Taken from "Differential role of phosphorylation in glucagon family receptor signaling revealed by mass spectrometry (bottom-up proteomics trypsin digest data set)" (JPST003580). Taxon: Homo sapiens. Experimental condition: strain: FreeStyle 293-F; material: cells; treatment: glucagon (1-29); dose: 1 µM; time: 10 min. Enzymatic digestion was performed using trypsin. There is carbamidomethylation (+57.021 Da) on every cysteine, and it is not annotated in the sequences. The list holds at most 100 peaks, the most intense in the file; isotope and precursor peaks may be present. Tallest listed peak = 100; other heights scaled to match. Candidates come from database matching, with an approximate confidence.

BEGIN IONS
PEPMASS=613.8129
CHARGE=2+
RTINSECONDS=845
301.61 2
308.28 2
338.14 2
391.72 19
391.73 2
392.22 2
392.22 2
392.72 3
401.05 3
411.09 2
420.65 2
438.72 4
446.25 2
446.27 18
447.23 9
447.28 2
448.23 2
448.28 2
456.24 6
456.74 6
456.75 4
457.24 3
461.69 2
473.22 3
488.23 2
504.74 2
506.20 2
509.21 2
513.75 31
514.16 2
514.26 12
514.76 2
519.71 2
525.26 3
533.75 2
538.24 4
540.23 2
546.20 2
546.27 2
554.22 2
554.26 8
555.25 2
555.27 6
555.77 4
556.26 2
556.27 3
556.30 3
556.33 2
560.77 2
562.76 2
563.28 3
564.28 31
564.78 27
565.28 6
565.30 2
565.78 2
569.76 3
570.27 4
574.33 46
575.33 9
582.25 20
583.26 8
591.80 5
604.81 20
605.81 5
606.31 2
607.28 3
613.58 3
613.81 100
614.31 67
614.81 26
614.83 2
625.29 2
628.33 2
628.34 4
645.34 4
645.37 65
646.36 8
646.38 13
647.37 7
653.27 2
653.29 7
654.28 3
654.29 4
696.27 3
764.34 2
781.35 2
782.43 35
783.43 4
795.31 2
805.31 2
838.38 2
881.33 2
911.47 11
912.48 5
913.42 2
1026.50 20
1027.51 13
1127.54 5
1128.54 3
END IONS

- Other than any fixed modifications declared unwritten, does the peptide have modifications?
  The answer is no.

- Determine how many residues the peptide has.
  Number of residues: 11.

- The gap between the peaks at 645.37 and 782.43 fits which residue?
  The two peaks differ by 137.06; this matches histidine (H), residue mass 137.06.

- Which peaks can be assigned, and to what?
  391.72,y7^2
392.22,y7^2 isotope
446.27,y4
447.23,y8-H2O^2
456.24,y8^2
504.74,y9-H2O^2
513.75,y9^2
514.26,y9^2 isotope
514.76,y9^2 2nd isotope
554.26,a5
555.27,a5 isotope
556.27,a5 2nd isotope
556.33,y5-H2O
564.28,y10^2
564.78,y10^2 isotope
565.28,y10^2 2nd isotope
565.78,y10^2 3rd isotope
574.33,y5
575.33,y5 isotope
582.25,b5
583.26,b5 isotope
604.81,parent-H2O^2
613.81,parent^2
614.31,parent^2 isotope
614.81,parent^2 2nd isotope
625.29,a6
628.34,y6-NH3
645.37,y6
653.29,b6
654.29,b6 isotope
781.35,b7
782.43,y7
783.43,y7 isotope
838.38,b8
911.47,y8
912.48,y8 isotope
1026.50,y9
1027.51,y9 isotope
1127.54,y10
1128.54,y10 isotope

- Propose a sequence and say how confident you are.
  1. VTDEHAQGTLR 0.99

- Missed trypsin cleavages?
  The peptide contains none.

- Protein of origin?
  Glucagon receptor (GCGR, P47871), residues 368 to 378.

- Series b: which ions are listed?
  b5, b6, b7 and b8.

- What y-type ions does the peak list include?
  y4, y5, y6, y7, y8, y9 and y10.